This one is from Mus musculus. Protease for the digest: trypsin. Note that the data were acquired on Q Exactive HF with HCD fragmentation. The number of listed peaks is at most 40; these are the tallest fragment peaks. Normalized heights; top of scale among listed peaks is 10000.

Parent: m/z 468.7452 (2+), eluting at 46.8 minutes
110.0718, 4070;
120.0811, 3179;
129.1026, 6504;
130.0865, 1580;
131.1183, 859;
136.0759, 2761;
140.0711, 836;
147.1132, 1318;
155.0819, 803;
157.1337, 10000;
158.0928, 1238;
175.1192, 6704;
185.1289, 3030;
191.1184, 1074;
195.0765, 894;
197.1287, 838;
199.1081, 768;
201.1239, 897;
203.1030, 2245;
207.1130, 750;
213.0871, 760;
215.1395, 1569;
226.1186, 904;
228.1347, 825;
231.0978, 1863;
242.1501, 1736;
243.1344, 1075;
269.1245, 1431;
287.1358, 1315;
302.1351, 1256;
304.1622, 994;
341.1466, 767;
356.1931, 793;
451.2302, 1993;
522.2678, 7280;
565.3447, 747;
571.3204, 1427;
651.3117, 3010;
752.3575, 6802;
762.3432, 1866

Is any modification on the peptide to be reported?
No, none to report.

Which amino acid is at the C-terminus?
Arginine, i.e. R.

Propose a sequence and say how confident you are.
1) ALTEAFER, probability 99%

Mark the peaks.
175.1192 y1+, 304.1622 y2+, 451.2302 y3+, 522.2678 y4+, 651.3117 y5+, 752.3575 y6+, 185.1289 b2+, 158.0928 y1-NH3+, 287.1358 y2-NH3+, 157.1337 a2+, 197.1287 LT-H2O internal, 203.1030 TE-CO internal, 213.0871 TE-H2O internal, 215.1395 LT internal, 231.0978 TE internal, 302.1351 TEA internal, 120.0811 imm. F

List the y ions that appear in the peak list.
y1, y2, y3, y4, y5 and y6.

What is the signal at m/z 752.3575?
At m/z 752.3575: y6+, corresponding to the last 6 residues (TEAFER), charge 1+.

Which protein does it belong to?
Centrosomal protein of 95 kDa (Cep95, Q8BVV7), residues 481 to 488.

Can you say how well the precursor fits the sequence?
That is an error of +4.9 ppm, since the calculated m/z is 468.7429.